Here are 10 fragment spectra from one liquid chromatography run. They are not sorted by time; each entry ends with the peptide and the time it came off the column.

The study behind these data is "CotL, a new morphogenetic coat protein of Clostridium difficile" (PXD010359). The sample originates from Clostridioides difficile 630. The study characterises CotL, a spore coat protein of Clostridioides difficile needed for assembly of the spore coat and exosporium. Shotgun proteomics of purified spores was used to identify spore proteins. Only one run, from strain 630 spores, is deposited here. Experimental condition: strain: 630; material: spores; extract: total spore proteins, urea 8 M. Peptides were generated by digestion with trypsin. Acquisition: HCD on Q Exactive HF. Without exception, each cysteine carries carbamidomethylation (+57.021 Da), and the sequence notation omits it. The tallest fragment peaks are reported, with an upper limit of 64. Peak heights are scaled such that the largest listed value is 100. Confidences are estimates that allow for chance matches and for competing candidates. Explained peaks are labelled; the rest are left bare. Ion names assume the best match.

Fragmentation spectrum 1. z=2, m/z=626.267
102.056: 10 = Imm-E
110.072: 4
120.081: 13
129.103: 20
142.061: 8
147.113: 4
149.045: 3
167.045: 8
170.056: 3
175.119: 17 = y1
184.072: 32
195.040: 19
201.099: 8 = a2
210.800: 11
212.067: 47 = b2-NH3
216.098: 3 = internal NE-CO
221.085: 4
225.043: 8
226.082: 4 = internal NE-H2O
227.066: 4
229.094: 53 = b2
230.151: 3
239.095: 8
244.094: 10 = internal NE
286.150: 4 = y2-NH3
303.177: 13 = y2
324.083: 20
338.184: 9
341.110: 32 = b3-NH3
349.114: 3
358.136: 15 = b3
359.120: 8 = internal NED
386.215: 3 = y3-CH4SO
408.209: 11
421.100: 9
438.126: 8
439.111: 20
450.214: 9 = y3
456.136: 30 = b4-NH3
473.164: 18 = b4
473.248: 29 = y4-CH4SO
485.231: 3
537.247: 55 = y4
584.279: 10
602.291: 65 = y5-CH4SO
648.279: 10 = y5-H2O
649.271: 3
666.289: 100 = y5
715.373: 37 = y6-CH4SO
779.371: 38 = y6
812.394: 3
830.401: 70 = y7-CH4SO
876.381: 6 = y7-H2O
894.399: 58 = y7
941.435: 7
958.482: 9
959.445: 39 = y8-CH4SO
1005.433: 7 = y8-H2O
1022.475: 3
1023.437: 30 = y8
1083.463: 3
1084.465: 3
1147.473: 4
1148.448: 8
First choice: NNEDIESM[+15.9949]QR - 99%
Recorded at 16.9 min

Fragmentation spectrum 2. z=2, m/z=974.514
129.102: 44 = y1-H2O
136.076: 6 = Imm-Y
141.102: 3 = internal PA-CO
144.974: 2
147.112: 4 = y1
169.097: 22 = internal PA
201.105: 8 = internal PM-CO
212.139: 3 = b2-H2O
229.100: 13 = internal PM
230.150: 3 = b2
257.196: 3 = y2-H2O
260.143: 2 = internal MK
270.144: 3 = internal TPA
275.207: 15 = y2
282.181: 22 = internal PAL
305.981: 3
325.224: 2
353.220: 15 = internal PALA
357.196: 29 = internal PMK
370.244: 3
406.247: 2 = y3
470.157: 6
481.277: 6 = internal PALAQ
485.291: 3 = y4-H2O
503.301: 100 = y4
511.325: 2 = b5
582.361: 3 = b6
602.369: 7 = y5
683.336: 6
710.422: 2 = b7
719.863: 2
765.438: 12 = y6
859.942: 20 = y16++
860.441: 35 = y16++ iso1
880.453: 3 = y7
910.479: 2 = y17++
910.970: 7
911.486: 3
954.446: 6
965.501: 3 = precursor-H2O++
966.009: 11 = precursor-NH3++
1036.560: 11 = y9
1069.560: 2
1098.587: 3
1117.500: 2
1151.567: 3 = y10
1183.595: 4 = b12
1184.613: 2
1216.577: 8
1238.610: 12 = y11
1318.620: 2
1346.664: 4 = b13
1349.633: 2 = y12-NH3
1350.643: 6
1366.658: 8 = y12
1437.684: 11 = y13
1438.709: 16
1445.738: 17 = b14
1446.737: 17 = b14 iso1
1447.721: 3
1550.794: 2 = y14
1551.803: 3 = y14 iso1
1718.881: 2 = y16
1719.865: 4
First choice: KTPALAQSDGVDYVPMKK - 99%
Recorded at 42.8 min

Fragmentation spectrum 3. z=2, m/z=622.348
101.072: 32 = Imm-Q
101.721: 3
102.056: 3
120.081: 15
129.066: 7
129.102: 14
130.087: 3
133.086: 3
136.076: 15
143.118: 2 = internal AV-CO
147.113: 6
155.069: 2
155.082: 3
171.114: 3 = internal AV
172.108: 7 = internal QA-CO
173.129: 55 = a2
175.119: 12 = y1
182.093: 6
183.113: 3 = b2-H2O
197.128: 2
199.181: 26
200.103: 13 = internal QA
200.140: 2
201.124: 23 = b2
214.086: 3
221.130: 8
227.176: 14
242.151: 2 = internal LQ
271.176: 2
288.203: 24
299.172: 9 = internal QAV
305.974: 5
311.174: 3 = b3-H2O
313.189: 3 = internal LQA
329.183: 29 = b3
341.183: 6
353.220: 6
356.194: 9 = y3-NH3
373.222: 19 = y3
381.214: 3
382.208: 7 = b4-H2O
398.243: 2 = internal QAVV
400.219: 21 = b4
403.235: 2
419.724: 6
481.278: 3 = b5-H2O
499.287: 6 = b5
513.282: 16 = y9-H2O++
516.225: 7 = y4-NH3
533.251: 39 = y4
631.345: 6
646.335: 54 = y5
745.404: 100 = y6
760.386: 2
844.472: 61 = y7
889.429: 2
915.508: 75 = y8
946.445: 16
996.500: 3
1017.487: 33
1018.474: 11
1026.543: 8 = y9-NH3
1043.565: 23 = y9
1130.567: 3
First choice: SLQAVVLCPTR - 99%
Recorded at 58.0 min

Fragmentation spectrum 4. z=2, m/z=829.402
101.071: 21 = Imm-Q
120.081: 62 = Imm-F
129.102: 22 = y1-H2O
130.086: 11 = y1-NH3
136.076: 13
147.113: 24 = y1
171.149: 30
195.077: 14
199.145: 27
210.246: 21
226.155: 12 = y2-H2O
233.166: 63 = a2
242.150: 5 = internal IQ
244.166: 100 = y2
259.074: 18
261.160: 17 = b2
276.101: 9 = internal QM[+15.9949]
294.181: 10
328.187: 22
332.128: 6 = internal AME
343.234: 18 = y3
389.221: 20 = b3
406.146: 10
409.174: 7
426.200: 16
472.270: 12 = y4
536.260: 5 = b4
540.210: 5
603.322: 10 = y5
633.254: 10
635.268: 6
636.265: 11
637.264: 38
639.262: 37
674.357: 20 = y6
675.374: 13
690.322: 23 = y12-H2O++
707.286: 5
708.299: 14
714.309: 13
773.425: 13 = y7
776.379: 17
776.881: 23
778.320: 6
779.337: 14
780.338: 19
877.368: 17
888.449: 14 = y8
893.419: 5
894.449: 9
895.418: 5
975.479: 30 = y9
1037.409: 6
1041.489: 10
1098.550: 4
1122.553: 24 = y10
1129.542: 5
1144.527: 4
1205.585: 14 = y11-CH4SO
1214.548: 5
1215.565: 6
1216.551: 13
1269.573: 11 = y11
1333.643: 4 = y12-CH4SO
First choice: FIQM[+15.9949]FSDVAMEVPK - 99%
Recorded at 78.5 min

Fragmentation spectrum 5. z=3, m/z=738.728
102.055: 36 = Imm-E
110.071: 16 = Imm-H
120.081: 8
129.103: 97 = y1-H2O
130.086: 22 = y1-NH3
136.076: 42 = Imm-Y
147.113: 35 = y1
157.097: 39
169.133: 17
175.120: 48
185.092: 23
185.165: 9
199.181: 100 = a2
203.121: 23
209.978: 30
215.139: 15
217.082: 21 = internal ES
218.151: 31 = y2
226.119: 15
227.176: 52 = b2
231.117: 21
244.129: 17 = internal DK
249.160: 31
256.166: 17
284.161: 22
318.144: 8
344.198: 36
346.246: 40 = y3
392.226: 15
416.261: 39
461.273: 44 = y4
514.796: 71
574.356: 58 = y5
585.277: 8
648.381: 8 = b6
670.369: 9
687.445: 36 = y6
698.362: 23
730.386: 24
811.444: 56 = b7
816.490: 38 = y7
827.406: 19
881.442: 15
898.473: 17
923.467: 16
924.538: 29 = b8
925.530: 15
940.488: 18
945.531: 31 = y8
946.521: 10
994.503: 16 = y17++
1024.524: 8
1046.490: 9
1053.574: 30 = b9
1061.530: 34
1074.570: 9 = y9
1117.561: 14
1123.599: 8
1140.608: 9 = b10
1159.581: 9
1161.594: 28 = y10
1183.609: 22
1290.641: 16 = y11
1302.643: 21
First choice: IILNHGYIESEEEIIDKAK - 99%
Recorded at 62.7 min

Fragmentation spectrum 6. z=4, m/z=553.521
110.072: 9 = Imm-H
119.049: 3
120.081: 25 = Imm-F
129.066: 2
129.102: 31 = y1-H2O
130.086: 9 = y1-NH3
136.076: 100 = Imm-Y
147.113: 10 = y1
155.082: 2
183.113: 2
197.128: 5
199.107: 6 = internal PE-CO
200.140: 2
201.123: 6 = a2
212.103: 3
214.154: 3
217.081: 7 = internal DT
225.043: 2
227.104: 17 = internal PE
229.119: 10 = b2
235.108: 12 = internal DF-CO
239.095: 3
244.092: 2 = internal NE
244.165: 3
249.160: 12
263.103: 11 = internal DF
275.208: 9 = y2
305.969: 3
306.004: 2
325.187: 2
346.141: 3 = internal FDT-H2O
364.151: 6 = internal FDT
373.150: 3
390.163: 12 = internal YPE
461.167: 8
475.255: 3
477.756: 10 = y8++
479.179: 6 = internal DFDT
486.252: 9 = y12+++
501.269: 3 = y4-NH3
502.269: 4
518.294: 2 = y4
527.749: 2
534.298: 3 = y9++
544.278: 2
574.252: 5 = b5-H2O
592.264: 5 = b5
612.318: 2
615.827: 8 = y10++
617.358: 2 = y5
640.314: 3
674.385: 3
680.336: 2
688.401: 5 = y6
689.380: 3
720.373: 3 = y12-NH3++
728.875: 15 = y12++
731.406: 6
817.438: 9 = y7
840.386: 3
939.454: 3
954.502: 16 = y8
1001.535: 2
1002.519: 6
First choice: IDFDTYPEYIHEAVNEKK - 99%
Recorded at 66.3 min

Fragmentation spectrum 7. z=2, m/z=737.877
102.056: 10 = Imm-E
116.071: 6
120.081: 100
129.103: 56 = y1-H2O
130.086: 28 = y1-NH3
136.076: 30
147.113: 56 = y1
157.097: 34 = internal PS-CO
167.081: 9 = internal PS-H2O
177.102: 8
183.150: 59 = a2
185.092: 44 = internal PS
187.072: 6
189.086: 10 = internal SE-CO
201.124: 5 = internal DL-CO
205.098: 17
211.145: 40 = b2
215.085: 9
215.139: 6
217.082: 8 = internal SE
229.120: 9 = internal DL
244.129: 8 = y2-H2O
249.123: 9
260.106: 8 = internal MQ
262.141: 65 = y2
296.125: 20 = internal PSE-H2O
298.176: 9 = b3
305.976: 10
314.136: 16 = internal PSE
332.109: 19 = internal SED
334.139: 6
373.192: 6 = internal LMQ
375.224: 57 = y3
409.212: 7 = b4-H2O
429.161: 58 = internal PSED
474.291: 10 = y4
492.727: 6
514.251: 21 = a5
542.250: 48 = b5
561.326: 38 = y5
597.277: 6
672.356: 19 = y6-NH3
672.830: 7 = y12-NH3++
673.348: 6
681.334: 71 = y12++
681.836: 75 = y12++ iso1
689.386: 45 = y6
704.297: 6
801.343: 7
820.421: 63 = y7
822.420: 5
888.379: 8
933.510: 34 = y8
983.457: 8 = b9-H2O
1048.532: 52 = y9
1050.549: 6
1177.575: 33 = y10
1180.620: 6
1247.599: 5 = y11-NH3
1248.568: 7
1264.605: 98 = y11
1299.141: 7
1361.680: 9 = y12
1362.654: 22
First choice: LPSEDLMQSVLDK - 99%
Recorded at 78.3 min

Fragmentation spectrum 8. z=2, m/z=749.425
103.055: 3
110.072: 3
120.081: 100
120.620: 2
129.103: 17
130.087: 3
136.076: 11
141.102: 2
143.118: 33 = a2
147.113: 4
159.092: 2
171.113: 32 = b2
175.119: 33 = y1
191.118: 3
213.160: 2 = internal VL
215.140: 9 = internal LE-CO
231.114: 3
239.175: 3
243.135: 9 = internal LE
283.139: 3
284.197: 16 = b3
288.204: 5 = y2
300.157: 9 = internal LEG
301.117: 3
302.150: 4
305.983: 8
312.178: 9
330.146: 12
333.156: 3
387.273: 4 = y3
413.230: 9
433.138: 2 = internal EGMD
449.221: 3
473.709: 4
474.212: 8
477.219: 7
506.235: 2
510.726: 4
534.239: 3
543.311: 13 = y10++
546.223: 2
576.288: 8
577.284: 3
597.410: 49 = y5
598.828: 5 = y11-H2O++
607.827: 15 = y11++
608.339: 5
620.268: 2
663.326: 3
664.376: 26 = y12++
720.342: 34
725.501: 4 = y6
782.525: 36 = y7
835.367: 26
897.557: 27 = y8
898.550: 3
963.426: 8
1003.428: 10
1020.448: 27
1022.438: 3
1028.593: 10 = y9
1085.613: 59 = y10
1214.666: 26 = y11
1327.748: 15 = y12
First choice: AVLEGMDGKPIVIR - 99%
Recorded at 60.2 min

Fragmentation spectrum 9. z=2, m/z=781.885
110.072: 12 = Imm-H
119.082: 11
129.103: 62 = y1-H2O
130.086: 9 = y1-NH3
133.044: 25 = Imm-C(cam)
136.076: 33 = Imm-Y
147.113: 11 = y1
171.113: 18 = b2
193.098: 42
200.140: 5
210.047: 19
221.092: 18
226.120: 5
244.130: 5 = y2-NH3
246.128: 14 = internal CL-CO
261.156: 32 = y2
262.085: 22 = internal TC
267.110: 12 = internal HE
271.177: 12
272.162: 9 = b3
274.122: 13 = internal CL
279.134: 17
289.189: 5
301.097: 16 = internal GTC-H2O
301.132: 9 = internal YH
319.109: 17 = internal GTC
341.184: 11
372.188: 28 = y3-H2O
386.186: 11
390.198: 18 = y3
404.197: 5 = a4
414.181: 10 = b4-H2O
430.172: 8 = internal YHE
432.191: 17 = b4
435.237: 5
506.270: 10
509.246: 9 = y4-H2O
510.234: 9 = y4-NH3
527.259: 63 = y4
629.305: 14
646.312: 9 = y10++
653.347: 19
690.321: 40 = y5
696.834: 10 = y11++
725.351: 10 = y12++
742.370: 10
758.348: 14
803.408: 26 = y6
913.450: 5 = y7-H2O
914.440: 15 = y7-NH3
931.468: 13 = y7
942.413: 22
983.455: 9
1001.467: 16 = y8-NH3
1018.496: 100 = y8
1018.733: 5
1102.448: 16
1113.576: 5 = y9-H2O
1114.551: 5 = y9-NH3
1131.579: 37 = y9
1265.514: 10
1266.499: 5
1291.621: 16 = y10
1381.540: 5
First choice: LGTCLSQLYHENK - 99%
Recorded at 46.8 min

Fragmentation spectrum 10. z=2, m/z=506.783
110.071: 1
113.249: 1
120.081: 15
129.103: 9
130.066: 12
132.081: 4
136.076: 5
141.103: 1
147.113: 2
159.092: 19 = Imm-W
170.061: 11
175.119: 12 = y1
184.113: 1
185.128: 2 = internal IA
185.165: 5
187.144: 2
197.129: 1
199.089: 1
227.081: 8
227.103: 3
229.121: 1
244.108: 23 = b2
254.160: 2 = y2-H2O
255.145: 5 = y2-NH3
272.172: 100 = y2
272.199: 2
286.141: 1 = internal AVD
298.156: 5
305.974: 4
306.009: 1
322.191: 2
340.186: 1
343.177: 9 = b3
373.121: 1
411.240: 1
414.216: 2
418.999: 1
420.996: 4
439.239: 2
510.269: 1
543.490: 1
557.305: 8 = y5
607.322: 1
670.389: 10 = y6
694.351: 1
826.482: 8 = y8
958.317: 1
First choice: WGVIAVDPR - 99%
Recorded at 64.3 min